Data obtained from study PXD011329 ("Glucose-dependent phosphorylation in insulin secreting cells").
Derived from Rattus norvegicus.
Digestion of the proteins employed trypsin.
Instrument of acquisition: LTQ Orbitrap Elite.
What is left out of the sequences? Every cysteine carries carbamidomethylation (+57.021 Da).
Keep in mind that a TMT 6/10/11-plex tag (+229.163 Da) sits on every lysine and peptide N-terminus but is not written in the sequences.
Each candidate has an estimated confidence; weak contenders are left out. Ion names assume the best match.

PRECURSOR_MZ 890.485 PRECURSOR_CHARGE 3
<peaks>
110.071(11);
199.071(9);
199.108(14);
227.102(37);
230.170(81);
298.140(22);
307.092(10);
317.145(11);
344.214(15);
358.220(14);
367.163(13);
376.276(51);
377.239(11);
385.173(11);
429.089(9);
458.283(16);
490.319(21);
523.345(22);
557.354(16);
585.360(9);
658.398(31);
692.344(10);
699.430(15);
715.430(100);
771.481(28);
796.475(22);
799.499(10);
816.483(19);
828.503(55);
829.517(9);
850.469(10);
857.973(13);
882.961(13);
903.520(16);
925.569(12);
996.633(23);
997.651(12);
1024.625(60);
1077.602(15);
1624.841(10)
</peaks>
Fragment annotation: y1 376.276 | y2 490.319 | y4 715.430 | y4++ 358.220 | y5 816.483 | y6 903.520 | b2 458.283 | b3 557.354 | b4 658.398 | b5 771.481 | b6 828.503 | b7 925.569 | b8 1024.625 | a8 996.633 | TP internal 199.108 | PE internal 227.102 | PEA internal 298.140 | TQS internal 317.145 | PEAS internal 385.173 | cleaved tag 230.170
Proposed peptides:
1) LDVTLGPVPEASETQSTPQNK [99%]
Formula: C110[13C]8H195N27[15N]2O40; Theoretical neutral mass: 2668.4325 Da; Intensity explained: 72%; From protein: EBNA1 binding protein 2 (Ebna1bp2, M0RDZ0)